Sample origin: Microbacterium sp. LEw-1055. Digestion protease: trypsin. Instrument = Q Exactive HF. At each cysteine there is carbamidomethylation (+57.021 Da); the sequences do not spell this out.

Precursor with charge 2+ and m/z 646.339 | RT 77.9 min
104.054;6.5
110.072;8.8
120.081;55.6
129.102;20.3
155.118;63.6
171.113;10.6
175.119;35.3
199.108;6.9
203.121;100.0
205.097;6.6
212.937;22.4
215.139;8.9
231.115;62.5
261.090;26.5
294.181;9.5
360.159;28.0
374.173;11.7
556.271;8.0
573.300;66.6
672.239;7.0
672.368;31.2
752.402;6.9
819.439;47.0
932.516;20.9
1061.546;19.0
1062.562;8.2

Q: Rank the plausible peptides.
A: VMEIFVPTAER
Certainty: high, 99%

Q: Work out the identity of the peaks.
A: y1 (175.119); y5 (573.300); y6 (672.368); y7 (819.439); y8 (932.516); b2 (231.115); b3 (360.159); y5-NH3 (556.271); a2 (203.121); int. PT-CO (171.113); int. PT (199.108); int. ME (261.090); int. MEI (374.173); immonium M (104.054); immonium F (120.081)